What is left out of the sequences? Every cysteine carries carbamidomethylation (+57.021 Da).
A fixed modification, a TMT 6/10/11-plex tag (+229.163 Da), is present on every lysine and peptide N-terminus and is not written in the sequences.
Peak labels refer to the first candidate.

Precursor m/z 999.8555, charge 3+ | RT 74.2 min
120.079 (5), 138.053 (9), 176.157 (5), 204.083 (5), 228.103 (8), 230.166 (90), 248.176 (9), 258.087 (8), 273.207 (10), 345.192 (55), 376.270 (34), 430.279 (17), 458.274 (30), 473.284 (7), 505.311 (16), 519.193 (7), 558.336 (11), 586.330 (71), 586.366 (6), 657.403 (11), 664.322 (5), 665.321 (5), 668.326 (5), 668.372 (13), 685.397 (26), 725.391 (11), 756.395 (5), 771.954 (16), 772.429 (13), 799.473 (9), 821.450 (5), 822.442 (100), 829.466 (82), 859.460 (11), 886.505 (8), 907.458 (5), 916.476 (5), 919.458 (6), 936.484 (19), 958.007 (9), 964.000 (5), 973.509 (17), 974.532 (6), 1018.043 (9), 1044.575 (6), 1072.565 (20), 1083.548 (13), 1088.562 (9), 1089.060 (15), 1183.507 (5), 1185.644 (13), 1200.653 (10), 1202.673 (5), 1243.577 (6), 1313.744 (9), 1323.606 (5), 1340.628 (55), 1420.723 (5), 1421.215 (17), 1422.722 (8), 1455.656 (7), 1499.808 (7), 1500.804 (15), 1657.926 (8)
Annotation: y1 376.270, y2 505.311, y3 668.372, y4 725.391, y5 822.442, y6 936.484, y7 1083.548, y8 1243.577, y9 1340.628, y10 1455.656, b1 345.192, b2 458.274, b3 586.330, b4 685.397, b5 772.429, b6 859.460, b7 916.476, b9 1072.565, b10 1185.644, b11++ 771.954, b12 1657.926, b12++ 829.466, b14++ 958.007, b16++ 1088.562, y6-NH3 919.458, y9-NH3 1323.606, a2 430.279, a3 558.336, a4 657.403, a9 1044.575, PC internal 258.087, KD internal 473.284, PCFN internal 519.193, LKD internal 586.366, imm(F) 120.079, tag ion 230.166, b16++ 13C 1089.060
Candidates: {"DIQVSSGGVLKDPCFNPGYEK": 0.99}
Modifications: only the fixed ones; Formula: C125[13C]12H216N29[15N]3O40S; Mass error: -14.6 ppm; Share of listed intensity explained: 80%; Backbone bonds with an ion: 19 of 20; Taxon: Mus musculus; Observed mass: 2996.545 Da

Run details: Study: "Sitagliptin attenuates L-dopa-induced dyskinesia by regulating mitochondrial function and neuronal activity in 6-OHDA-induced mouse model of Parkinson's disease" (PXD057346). The biological material was derived from Mus musculus. Striatal proteins digested on S-Trap with trypsin/LysC, TMT 11-plex labelled, pooled, high-pH reversed-phase fractionated into 24 fractions; nanoLC on C18 with Orbitrap Exploris 240 plus FAIMS Pro (CV -45/-60), HCD MS/MS. Recorded for this sample: run type: fraction series; material: striatum; mixed conditions: vehicle + L-dopa and sitagliptin + L-dopa; fraction: fraction 05. Enzyme: trypsin. Run on Orbitrap Exploris 240, fragmented with HCD.